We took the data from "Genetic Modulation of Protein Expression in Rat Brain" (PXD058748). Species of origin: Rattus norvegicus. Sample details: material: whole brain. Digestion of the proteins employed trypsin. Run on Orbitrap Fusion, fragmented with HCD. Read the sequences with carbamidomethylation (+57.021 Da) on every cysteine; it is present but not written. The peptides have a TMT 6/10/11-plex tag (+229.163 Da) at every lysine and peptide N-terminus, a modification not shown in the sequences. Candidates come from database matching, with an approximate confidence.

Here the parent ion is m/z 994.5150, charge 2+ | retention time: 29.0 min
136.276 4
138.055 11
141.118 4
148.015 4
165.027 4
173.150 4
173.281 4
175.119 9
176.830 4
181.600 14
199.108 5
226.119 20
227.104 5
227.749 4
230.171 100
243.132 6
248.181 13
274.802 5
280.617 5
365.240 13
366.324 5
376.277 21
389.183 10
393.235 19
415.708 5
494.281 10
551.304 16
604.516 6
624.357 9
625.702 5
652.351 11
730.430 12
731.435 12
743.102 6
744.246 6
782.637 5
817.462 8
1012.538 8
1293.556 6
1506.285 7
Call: YTGTPQYMSPEQK
ID confidence: secure, 99%
Molecular formula: C83[13C]8H140N18[15N]2O27S
Theoretical neutral mass: 1987.0127 Da
Matched intensity: 54%
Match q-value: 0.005
Organism: Rattus norvegicus
Measured neutral mass: 1987.015 Da
Fragment ions:
cleaved tag	230.171
a1+	365.240
y1+	376.277
int. PQY	389.183
b1+	393.235
b2+	494.281
b3+	551.304
a4+	624.357
b4+	652.351
y4+	730.430
y5+	817.462